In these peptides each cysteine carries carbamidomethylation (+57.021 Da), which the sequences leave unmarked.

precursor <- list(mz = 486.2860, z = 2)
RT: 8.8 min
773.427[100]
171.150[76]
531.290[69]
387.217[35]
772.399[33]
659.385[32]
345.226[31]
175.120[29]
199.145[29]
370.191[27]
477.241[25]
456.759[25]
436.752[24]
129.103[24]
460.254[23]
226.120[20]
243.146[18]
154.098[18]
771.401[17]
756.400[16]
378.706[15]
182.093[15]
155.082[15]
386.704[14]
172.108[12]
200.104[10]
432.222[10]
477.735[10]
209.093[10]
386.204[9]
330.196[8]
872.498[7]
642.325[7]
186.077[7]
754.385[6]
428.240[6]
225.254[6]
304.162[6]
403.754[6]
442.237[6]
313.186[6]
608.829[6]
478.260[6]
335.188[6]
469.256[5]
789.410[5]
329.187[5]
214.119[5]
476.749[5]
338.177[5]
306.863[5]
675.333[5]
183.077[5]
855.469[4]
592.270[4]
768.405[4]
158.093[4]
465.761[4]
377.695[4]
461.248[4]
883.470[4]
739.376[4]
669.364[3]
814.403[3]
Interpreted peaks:
y1: 175.120
y3: 345.226
y4: 460.254
y5: 531.290
y6: 659.385
y6²⁺: 330.196
y7: 773.427
y7²⁺: 387.217
y8: 872.498
y8²⁺: 436.752
b2: 199.145
b3: 313.186
y1-NH3: 158.093
y4-H2O: 442.237
y7-NH3: 756.400
y7-NH3²⁺: 378.706
y8-NH3: 855.469
y8-NH3²⁺: 428.240
a2: 171.150
internal VN: 214.119
internal NK: 243.146
internal KADA: 386.204
Plausible peptides:
- VVNKADAVR (confidence 99%)
Mods: none
Chemical formula: C41H74N14O13
Calculated mass: 970.5560 Da
Precursor mass error: +1.5 ppm
Cleavages seen: 7 of 8
Source protein: Inter-alpha-trypsin inhibitor heavy chain H4 (ITIH4, Q3T052)
Location: 58-66

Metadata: The sample was obtained from Homo sapiens. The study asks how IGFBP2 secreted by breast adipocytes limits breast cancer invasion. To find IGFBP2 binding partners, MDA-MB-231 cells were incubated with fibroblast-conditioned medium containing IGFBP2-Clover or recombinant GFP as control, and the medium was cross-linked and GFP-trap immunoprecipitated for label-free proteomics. Recorded for this sample: material: conditioned medium; extract: GFP-trap immunoprecipitation after DTBP cross-linking. The protease here was trypsin. Acquisition: HCD on Q Exactive HF.